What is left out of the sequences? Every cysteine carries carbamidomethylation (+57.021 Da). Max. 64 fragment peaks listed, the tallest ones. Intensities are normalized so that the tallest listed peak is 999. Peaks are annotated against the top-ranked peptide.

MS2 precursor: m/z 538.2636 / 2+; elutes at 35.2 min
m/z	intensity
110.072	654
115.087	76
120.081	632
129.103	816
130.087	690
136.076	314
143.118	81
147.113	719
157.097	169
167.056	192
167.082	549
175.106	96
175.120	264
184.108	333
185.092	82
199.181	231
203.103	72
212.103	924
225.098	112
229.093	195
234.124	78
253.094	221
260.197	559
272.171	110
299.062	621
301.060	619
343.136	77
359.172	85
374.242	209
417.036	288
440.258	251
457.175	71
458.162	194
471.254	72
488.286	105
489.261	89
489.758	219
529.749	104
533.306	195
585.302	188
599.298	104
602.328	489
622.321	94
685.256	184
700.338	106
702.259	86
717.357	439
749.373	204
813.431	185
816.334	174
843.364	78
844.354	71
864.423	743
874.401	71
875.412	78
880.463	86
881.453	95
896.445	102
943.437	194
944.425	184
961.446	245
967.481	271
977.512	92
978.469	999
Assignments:
147.113 → y1
260.197 → y2
374.242 → y3
488.286 → y4
602.328 → y5
717.357 → y6
864.423 → y7
978.469 → y8
212.103 → b2
359.172 → b3
816.334 → b7
129.103 → y1-H2O
130.087 → y1-NH3
471.254 → y4-NH3
585.302 → y5-NH3
700.338 → y6-NH3
961.446 → y8-NH3
457.175 → b4-NH3
685.256 → b6-NH3
184.108 → a2
529.749 → precursor-NH3++
229.093 → int. NN
343.136 → int. NNN
458.162 → int. DNNN
120.081 → imm(F)
Peptide call: PNFDNNNIK, probability 99%
Chemical formula: C46H70N14O16
Error: +3.0 ppm
Explained intensity: 55%
Bond coverage: 8 of 8
From protein: DnaJ homolog subfamily B member 11 (DNAJB11, Q9UBS4)
Protein positions: 307-315
Organism: Homo sapiens
Observed mass: 1074.513 Da

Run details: The sample was prepared from Homo sapiens. MS2 fragmentation method: HCD.